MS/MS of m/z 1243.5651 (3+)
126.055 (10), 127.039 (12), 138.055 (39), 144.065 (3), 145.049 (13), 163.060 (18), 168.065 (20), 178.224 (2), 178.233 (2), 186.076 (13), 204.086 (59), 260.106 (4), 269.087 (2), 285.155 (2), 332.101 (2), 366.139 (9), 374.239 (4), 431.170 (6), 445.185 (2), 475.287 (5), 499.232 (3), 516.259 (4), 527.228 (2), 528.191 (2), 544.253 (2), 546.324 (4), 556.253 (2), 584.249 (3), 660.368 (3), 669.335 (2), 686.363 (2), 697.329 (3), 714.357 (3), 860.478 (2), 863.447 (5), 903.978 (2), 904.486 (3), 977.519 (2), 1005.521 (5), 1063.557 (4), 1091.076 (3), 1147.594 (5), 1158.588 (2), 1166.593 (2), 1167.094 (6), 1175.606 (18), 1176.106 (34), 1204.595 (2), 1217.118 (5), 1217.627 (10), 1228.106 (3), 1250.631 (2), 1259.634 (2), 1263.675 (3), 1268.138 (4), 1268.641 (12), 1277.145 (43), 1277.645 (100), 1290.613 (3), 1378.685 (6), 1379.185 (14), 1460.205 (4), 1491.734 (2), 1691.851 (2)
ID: VC[+57.0215]NGIGIGEFKDSLSIN[+1378.4757]ATNIK
Confidence: fairly confident
Not ruled out: n/a
PTMs: carbamidomethylation on C2 and an N-glycan of composition HexNAc2Hex6 on N17; Formula: C153H254N30O74S; Mass error: -0.6 ppm; Cleavages seen: 10 of 21; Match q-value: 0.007; Protein: Epidermal growth factor receptor (EGFR, P00533); Position in protein: 336-357; Precursor neutral mass: 3727.673 Da
Fragment ions: 138.055 [HexNAc fragment oxonium], 144.065 [HexNAc fragment oxonium], 168.065 [HexNAc-2H2O oxonium], 186.076 [HexNAc-H2O oxonium], 204.086 [HexNAc oxonium], 260.106 [b2], 285.155 [int NGI], 332.101 [int C[+57.0215]NG], 366.139 [HexHexNAc oxonium], 374.239 [y3], 431.170 [b4], 445.185 [int C[+57.0215]NGI], 475.287 [y4], 516.259 [a5], 527.228 [b5-NH3], 528.191 [Hex2HexNAc oxonium], 544.253 [b5], 546.324 [y5], 584.249 [b6-NH3], 660.368 [y6], 686.363 [a7], 697.329 [b7-NH3], 714.357 [b7], 860.478 [y8], 903.978 [y17++], 904.486 [y17++ isotope], 1158.588 [y11-NH3], 1277.145 [Y1++], 1277.645 [Y1++ isotope], 1290.613 [b12], 1378.685 [Y2++], 1379.185 [Y2++ isotope]

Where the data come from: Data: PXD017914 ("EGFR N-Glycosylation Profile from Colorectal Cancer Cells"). Organism of origin: Homo sapiens. Digestion enzyme: trypsin. Instrument: Orbitrap Fusion (fragmentation by HCD).